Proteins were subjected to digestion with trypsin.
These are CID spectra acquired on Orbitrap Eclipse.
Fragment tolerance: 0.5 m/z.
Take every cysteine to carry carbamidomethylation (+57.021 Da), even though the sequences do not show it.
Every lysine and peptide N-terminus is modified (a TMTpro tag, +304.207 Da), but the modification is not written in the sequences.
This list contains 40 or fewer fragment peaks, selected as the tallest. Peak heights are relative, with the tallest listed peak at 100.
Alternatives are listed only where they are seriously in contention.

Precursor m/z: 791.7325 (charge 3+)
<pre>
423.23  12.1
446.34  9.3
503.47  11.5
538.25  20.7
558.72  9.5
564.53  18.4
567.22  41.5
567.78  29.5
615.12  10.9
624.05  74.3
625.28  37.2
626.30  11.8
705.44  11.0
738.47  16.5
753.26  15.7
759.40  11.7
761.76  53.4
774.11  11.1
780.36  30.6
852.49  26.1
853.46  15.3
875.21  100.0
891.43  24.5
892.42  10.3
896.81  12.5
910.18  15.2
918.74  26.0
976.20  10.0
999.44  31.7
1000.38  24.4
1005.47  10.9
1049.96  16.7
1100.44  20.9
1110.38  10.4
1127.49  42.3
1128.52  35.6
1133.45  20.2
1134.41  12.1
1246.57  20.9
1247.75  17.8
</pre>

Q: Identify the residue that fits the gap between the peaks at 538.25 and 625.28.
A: The gap equals 87.03 and corresponds to serine (S), which has a residue mass of 87.03.

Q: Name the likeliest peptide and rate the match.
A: LDDGWNQIQFNLSDFTR
Chance of being right: 0.99

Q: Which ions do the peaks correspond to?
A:
423.23	y3+
446.34	b5++
538.25	y4+
564.53	y9++
567.22	b7++
624.05	b8++
625.28	y5+
626.30	y5+ 13C
705.44	b4+
738.47	y6+
761.76	b10++
852.49	y7+
853.46	y7+ 13C
875.21	b12++
891.43	b5+
892.42	b5+ 13C
918.74	b13++
976.20	b14++
999.44	y8+
1000.38	y8+ 13C
1005.47	b6+
1049.96	b15++
1127.49	y9+
1128.52	y9+ 13C
1133.45	b7+
1134.41	b7+ 13C
1246.57	b8+
1247.75	b8+ 13C